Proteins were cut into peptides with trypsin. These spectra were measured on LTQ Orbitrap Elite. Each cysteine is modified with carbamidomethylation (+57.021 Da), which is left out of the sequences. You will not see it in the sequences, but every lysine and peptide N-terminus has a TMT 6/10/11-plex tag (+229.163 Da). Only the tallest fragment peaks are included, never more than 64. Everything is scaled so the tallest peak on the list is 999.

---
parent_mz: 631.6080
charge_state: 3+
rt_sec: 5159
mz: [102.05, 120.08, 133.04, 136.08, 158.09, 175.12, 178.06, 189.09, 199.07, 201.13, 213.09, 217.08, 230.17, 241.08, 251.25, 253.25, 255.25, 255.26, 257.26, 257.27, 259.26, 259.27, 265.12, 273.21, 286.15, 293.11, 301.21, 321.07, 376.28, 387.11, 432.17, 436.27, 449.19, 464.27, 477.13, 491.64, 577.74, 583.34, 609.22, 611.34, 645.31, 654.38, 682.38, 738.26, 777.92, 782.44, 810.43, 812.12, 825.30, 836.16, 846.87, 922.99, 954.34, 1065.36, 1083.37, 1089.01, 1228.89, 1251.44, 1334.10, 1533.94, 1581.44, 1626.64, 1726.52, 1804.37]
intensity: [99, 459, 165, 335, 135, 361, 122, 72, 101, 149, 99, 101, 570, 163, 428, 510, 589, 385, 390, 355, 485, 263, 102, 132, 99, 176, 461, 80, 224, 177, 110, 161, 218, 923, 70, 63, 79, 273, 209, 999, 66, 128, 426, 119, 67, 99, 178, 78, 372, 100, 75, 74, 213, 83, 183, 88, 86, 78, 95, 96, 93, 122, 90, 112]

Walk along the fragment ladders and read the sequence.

The precursor is at m/z 631.6080, its charge is 3+, and its neutral mass is 1891.802 Da.

y-ion series, C-terminus onward, starting at 19.018 (water plus a proton):
y1 175.12: +156.10 = R
y3 449.19: +274.07 = a gap that could be C(+57.02) + N
y4 609.22: +160.03 = C(+57.02)
y5 738.26: +129.04 = E
y6 825.30: +87.04 = S
y7 954.34: +129.04 = E
y8 1083.37: +129.03 = E
How far from the last y ion to MH+? 809.44 = a stretch that the mass alone does not identify

Series: b; read from: N-terminus; start: a proton (1.007):
b1 301.21: +300.20 = A with the terminal +229.16
b2 464.27: +163.06 = Y
b3 611.34: +147.07 = F
b4 682.38: +71.04 = A
b5 810.43: +128.05 = Q

That gives AYFAQEESEC{274.07}R; these steps do not settle the rest.

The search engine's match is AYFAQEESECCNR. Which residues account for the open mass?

274.07 = C[Carbamidomethyl]N (calculated 274.074)
Peptide mass: 1891.803 Da (calculated).

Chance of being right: 99%
Ion assignments: 175.12 (y1), 449.19 (y3), 609.22 (y4), 738.26 (y5), 825.30 (y6), 954.34 (y7), 1083.37 (y8), 301.21 (b1), 464.27 (b2), 611.34 (b3), 682.38 (b4), 810.43 (b5), 158.09 (y1-NH3), 432.17 (y3-NH3), 1065.36 (y8-H2O), 273.21 (a1), 436.27 (a2), 583.34 (a3), 654.38 (a4), 782.44 (a5), 189.09 (internal ES-CO), 199.07 (internal ES-H2O), 217.08 (internal ES), 321.07 (internal CC), 102.05 (imm E), 120.08 (imm F), 133.04 (imm C(cam)), 136.08 (imm Y), 230.17 (whole tag)